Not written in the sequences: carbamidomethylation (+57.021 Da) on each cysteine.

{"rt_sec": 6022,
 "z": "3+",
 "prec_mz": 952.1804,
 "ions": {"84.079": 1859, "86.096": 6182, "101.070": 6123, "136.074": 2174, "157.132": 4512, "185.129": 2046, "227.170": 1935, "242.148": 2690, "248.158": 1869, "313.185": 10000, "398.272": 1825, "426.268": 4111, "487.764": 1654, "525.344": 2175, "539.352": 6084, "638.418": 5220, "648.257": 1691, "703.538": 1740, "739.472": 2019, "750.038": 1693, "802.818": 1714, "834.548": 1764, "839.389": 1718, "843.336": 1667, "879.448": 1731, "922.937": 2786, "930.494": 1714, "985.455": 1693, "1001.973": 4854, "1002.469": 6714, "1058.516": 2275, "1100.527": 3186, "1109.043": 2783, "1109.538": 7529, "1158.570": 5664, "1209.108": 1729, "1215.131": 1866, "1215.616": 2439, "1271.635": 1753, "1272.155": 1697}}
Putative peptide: ALQLLVTLTGNLGEQGTGLDHYVGQEK (90%)
Chemical formula: C125H204N34O42 | Precursor mass error: +11.2 ppm | Intensity explained: 69% | Backbone bonds with an ion: 8 of 26 | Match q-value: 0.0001 | Taxon: Haloferax mediterranei | Observed mass: 2853.519 Da | Order taken from the database: A1-L2, T9-G10, N11-K27
Fragment matches: y17^2 922.94, y19^2 1001.97, y20^2 1058.52, y21^2 1109.04, y22^2 1158.57, y23^2 1215.13, b2 185.13, b3 313.19, b4 426.27, b5 539.35, b6 638.42, b7 739.47, y21-NH3^2 1100.53, b8-H2O 834.55, a2 157.13, a4 398.27, int LQ 242.15, K-NH3 immonium 84.08, L/I immonium 86.10, Q immonium 101.07, Y immonium 136.07, y19^2 M+1 1002.47

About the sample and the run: The sample comes from Haloferax mediterranei ATCC 33500. Recorded for this sample: strain: R-4 (ATCC 33500); material: membrane fraction (detergent micelles); genotype: wild type; treatment: anaerobic with 50 mM nitrate (denitrifying); time: 6 days anaerobic incubation; medium: 20% salt water with 0.5% yeast extract; extract: Triton X-100 solubilised membrane proteins; method: reversed-phase peptide LC, positive ESI QTOF, Auto MS/MS. Enzyme used for proteolysis: trypsin. Dissociation method: CID.